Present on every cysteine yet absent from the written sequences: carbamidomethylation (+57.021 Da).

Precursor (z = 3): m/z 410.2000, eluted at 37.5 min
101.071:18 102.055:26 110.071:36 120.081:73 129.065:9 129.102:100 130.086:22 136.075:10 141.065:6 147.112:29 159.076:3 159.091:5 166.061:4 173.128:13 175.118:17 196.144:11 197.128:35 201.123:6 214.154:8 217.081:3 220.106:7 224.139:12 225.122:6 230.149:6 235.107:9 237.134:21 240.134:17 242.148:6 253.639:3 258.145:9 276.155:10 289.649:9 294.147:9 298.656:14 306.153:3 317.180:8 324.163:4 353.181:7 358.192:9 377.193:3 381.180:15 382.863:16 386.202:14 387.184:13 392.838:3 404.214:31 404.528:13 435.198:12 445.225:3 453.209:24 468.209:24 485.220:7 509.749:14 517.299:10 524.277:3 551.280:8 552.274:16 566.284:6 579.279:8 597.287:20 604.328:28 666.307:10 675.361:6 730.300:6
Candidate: QLEKDFSSM(+15.99)K [0.99]
Modifications: oxidation on M9
Formula: C52H85N13O19S
Backbone bonds with an ion: 6 of 9
Protein: Large ribosomal subunit protein uL3 (RPL3, P39023)
Position in protein: 145-154
Species: Homo sapiens
Precursor neutral mass: 1227.578 Da
Order not fixed by the main ion series: Q1-L2, E3-K4, D5-F6
Peak assignments:
m/z 101.071: a1
m/z 102.055: E immonium
m/z 120.081: F immonium
m/z 129.102: y1-H2O
m/z 130.086: y1-NH3
m/z 147.112: y1
m/z 214.154: a2
m/z 224.139: b2-H2O
m/z 225.122: b2-NH3
m/z 230.149: y2-CH4SO
m/z 242.148: b2
m/z 294.147: y2
m/z 298.656: b5-H2O(2+)
m/z 317.180: y3-CH4SO
m/z 353.181: b3-H2O
m/z 381.180: y3
m/z 404.528: precursor-NH3(3+)
m/z 468.209: y4
m/z 485.220: y8-H2O(2+)
m/z 551.280: y5-CH4SO
m/z 597.287: b5-NH3
m/z 666.307: y6-CH4SO
m/z 730.300: y6
Another precursor seems to contribute: VHSEVASLQEK (3+, m/z 409.55): b2 237.134, y2 276.155, b3 324.163, y3 404.214, b4 453.209, b5 552.274, y5 604.328, y6 675.361

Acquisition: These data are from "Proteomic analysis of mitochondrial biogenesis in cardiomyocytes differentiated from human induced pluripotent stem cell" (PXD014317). Species listed for the study: Homo sapiens and Mus musculus. Conditions of this sample: material: iPSC-derived cardiomyocytes; time: day 13 of differentiation; extract: mitochondria-enriched protein extract. Proteolysis was carried out with trypsin. Which instrument? Q Exactive.